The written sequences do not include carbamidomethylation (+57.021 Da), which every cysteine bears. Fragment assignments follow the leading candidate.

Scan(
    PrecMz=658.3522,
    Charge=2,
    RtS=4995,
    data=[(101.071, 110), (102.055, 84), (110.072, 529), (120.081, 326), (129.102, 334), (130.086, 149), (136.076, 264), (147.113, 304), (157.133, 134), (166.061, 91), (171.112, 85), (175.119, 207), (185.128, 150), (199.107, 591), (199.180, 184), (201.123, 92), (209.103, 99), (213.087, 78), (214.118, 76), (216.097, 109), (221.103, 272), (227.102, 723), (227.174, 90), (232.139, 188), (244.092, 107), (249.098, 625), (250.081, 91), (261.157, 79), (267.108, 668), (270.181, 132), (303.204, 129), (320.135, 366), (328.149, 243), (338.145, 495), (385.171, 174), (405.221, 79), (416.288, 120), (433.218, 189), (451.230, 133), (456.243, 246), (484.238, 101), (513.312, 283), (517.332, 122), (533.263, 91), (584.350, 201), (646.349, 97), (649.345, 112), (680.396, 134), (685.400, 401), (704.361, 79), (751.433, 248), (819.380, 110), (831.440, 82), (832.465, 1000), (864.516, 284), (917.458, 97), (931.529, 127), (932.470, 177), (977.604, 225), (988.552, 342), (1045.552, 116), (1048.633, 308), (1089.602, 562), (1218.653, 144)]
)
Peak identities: y1 +R (175.119); y2 +G (232.139); y5 +PLA (513.312); y6 +A (584.350); y7 +T (685.400); y8 +F (832.465); y9 +V (931.529); y10 +G (988.552); y11 +T (1089.602); y12 +E (1218.653); b2 +PE (227.102); b3 +T (328.149); b4 +G (385.171); b5 +V (484.238); a2 (199.107); a5 (456.243); precursor-H2O²⁺ (649.345); E immonium (102.055); F immonium (120.081)
Putative peptide: PETGVFTAPLAGR [99%]
Modified residues: none | Formula: C59H94N16O18 | Share of listed intensity explained: 42% | Cleavages seen: 10 of 12 | Protein match: EMILIN-1 (EMILIN1, Q9Y6C2) | Position in protein: 902-914 | Organism: Homo sapiens | Precursor neutral mass: 1314.690 Da | Cleavage: one end was not made by the enzyme | Order not fixed by the main ion series: P9-A11

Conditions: Origin (species): Homo sapiens. Sample conditions: material: tumor tissue; clinical group: adamantinomatous craniopharyngioma. Digestion of the proteins employed trypsin. Which instrument and fragmentation? Q Exactive Plus and HCD.